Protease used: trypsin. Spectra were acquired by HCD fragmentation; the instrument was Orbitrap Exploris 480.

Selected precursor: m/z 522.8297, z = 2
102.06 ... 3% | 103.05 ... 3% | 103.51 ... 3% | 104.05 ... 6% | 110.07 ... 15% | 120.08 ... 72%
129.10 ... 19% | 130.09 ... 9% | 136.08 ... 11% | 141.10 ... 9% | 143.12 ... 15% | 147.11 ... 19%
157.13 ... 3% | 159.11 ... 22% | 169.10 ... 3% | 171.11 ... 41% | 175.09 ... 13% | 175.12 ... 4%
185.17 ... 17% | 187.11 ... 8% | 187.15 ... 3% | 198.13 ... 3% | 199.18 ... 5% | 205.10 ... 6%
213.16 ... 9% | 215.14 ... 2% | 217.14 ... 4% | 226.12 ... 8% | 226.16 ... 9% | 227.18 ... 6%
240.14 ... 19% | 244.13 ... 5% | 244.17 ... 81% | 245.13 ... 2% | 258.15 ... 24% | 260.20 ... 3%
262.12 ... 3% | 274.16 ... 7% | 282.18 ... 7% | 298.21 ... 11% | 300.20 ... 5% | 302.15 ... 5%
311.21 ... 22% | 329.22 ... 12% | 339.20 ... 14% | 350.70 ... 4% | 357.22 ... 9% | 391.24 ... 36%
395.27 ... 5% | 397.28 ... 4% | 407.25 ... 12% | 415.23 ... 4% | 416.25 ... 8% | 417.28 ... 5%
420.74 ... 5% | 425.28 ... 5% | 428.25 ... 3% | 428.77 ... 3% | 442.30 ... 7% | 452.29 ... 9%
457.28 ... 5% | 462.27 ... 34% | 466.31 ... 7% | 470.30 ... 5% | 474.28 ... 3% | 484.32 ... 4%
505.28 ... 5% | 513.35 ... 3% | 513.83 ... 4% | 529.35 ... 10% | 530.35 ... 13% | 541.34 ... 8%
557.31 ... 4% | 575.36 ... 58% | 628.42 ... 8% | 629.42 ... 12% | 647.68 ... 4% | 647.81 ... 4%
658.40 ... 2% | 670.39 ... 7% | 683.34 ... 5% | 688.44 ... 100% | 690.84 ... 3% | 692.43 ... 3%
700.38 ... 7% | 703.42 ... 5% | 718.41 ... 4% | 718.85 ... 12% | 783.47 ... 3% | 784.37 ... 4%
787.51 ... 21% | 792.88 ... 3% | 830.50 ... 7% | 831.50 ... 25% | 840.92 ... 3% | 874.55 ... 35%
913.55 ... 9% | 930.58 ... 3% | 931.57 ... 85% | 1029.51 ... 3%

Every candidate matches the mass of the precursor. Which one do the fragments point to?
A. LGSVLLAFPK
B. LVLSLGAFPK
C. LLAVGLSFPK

A = LGSVLLAFPK.

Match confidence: 99%
Peak assignments: 147.11: y1; 244.17: y2; 391.24: y3; 462.27: y4; 575.36: y5; 688.44: y6; 787.51: y7; 874.55: y8; 931.57: y9; 171.11: b2; 258.15: b3; 357.22: b4; 470.30: b5; 129.10: y1-H2O; 130.09: y1-NH3; 226.16: y2-H2O; 428.77: y8-H2O++; 913.55: y9-H2O; 457.28: y9-H2O++; 240.14: b3-H2O; 339.20: b4-H2O; 452.29: b5-H2O; 143.12: a2; 329.22: a4; 442.30: a5; 513.83: p-H2O++; 159.11: int SV-CO; 169.10: int SV-H2O; 185.17: int VL-CO; 187.11: int SV; 199.18: int LL-CO; 213.16: int VL; 226.12: int GSV-H2O; 227.18: int LL; 244.13: int GSV; 245.13: int FP; 282.18: int SVL-H2O; 298.21: int LLA; 300.20: int SVL; 397.28: int VLLA; 120.08: imm(F)